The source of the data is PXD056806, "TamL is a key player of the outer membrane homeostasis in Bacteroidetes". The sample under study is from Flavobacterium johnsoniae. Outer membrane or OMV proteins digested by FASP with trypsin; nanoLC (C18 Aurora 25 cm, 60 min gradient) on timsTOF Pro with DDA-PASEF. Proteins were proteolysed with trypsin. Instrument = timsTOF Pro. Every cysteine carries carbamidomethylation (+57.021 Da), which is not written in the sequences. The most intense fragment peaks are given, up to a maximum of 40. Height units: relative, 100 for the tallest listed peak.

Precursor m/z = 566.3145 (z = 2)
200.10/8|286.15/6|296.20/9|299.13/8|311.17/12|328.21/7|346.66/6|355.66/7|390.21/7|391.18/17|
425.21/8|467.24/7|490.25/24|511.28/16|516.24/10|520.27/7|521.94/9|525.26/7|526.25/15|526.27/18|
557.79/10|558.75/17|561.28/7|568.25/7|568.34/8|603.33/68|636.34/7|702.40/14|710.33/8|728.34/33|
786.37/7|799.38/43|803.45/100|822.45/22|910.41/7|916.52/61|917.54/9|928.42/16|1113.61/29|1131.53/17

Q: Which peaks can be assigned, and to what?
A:
y3 +EDK: 391.18
y4 +V: 490.25
y5 +I: 603.33
y6 +V: 702.40
y7 +T: 803.45
y8 +L: 916.52
b3-H2O: 311.17
b5-H2O: 511.28

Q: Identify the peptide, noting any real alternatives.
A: NTLTVIVEDK
Probability correct: 99%

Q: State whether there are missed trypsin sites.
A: No.